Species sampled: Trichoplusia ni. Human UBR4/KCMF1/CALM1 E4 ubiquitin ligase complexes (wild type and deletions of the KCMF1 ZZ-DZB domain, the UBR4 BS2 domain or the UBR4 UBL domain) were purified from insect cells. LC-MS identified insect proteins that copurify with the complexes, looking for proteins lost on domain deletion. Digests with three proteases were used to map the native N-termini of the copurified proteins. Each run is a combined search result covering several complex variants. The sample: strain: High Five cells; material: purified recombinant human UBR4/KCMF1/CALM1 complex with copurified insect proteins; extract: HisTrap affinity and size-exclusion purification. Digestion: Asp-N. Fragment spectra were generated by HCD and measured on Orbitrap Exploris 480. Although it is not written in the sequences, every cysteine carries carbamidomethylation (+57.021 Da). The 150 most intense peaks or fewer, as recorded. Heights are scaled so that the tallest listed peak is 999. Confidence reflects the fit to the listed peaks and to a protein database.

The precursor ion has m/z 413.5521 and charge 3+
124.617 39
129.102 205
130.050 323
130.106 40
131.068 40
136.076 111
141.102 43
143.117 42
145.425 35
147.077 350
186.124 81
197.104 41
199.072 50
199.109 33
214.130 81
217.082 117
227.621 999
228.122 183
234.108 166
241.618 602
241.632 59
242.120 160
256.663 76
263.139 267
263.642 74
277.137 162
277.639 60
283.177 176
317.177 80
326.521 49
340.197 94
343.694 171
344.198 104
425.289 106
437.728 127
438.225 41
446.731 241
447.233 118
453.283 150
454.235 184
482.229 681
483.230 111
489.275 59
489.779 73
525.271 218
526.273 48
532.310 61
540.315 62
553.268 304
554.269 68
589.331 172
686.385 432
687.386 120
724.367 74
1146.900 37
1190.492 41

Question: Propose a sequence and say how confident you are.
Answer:
#1 GRMHAPGKGISQ, probable, 85%
#2 GRMHAPGKGLSQ, unlikely, 15%

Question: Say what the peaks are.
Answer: {"482.23": "b4", "241.62": "b4++", "686.39": "y7", "147.08": "y1", "130.05": "y1-NH3", "553.27": "b5", "446.73": "b9++", "525.27": "a5", "454.24": "a4", "283.18": "internal-PGK", "589.33": "y6", "343.69": "y7++", "234.11": "y2", "277.14": "b5++", "242.12": "b4++ 13C", "453.28": "internal-PGKGI", "437.73": "b9-H2O++", "687.39": "y7 13C", "447.23": "b9++ 13C", "217.08": "y2-NH3", "483.23": "b4 13C", "344.20": "y7++ 13C", "340.20": "internal-PGKG", "186.12": "internal-GK", "214.13": "b2", "317.18": "a3", "554.27": "b5 13C", "540.32": "internal-PGKGIS", "532.31": "y5", "277.64": "b5++ 13C", "526.27": "a5 13C", "197.10": "b2-NH3"}

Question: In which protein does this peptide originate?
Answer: Small ribosomal subunit protein uS15 (LOC113500060, A0A7E5W784), residues 2 to 13.

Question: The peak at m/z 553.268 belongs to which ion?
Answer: The peak at m/z 553.268 is assigned to b5, which represents the first 5 residues (GRMHA), charge 1+.

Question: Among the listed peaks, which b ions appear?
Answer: b2, b4, b5 and b9.